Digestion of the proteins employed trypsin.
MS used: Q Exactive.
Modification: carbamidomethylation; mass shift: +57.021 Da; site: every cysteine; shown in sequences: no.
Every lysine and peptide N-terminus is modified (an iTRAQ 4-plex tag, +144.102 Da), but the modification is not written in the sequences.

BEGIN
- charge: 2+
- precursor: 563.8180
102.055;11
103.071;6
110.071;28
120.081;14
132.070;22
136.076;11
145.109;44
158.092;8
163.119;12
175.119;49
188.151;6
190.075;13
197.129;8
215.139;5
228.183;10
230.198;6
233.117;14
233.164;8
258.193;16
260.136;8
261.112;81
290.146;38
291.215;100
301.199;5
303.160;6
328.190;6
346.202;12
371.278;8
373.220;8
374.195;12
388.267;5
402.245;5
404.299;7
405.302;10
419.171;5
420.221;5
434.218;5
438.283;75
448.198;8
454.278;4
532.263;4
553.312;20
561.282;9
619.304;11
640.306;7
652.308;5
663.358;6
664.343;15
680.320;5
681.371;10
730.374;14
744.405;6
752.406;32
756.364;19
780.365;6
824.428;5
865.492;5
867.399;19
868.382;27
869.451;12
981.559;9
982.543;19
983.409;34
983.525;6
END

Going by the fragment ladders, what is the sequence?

Precursor m/z 563.8180 at 2+ works out to 1125.621 Da neutral mass.

y ions in order from the C-terminus, measured from water plus a proton (19.018):
y1 175.119: +156.101 = R
y2 290.146: +115.027 = D
y 619.304: +329.158 = residues not identified by this step
y 756.364: +137.060 = H
y 869.451: +113.087 = L/I
MH+ exceeds the last y ion by 257.18, corresponding to L/I with the terminal +144.10

b series read N-terminus first; origin at a proton (1.007):
b1 258.193: +257.186 = L/I with the terminal +144.10
b2 371.278: +113.085 = L/I

Putting the steps together: LLH[329.158]DR. This is not a full sequence. Any L could be I.

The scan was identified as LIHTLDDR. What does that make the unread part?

- TLD: calculated 329.159, observed 329.158
The peptide's calculated mass is 1125.626 Da.

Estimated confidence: almost certain, 99%
Fragment annotation: imm H at 110.071, tag ion at 145.109, y1-NH3 at 158.092, y1 at 175.119, a1 at 230.198, b1 at 258.193, y2 at 290.146, b2 at 371.278, y5 at 619.304, y6 at 756.364, y7 at 869.451